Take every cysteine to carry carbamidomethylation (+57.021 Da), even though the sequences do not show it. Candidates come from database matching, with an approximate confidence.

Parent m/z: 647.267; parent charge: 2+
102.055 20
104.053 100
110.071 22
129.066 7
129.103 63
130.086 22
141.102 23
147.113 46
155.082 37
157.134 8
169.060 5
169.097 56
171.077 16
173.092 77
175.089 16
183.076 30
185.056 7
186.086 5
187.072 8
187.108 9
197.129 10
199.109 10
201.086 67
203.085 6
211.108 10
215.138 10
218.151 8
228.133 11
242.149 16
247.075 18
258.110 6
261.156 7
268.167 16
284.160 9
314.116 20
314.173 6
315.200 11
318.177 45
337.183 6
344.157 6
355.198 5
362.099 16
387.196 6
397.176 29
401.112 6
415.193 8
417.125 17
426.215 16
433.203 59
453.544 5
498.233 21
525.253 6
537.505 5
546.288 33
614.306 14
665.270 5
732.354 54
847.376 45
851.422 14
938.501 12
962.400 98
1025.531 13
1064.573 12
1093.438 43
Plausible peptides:
1. EAMDDGEIDGNK, probability 99%
Elemental formula: C50H80N14O24S | Monoisotopic mass: 1292.5191 Da | Share of listed intensity explained: 65% | Bond coverage: 9 of 11 | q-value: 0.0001 | Protein match: Nucleolin (ncl, F1R6L6) | Location: 610-621 | Species: Danio rerio | Precursor neutral mass: 1292.519 Da
Peak labels:
a1	102.055
immonium M	104.053
y1-H2O	129.103
y1-NH3	130.086
y1	147.113
int GE-H2O	169.060
a2	173.092
int AM-CO	175.089
b2-H2O	183.076
int GE	187.072
b2	201.086
int AM	203.085
int MD	247.075
y2	261.156
b3-H2O	314.116
y3	318.177
int MDD	362.099
y4-H2O	415.193
int DDGE	417.125
y4	433.203
y5	546.288
y7	732.354
y8	847.376
y9	962.400
y10	1093.438

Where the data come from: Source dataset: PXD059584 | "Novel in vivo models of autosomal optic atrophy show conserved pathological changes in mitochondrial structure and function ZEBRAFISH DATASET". Organism: Danio rerio. Sample details: material: larval heads. Digested with trypsin. The mass spectrometer used for acquisition was Q Exactive. Fragment m/z values are singly charged equivalents where a charge could be assigned, and as recorded otherwise.